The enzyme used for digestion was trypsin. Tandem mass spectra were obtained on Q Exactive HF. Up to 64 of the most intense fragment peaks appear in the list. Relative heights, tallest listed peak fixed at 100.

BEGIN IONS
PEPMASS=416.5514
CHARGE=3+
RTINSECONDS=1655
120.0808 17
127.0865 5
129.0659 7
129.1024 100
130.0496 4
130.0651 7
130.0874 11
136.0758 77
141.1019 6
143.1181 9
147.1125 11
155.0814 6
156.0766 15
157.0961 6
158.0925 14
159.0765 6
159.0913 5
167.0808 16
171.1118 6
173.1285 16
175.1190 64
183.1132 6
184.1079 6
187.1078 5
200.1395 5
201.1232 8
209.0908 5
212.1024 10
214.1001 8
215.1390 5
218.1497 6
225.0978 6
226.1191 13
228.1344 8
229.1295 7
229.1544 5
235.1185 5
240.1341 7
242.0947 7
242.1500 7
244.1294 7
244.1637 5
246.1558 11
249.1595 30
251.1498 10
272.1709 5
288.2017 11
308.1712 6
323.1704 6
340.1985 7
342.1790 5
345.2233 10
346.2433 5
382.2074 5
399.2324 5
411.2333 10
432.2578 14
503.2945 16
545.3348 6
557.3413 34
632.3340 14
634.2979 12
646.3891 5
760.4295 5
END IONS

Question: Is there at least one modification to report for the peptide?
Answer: No, there is none to report.

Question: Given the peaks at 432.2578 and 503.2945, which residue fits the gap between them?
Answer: It works out to 71.0367, which fits alanine (A) (residue mass 71.0371).

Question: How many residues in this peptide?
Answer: It has 11 residues.

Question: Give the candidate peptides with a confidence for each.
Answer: QMIDKEASVAR
How sure: secure, 99%

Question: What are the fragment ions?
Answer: y1-NH3 158.0925 | y1 175.1190 | y2-NH3 229.1295 | b2-H2O 242.0947 | y2 246.1558 | y3 345.2233 | y4 432.2578 | y5 503.2945 | y6 632.3340 | y7 760.4295

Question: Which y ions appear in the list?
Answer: y1, y2, y3, y4, y5, y6 and y7.

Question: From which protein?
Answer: 26S proteasome non-ATPase regulatory subunit 14 (ABL_02916, A0A100ID42, Aspergillus niger), residues 304 to 314 (not unique: other genes encoding it, 4).

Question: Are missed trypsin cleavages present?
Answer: 1, namely after K5.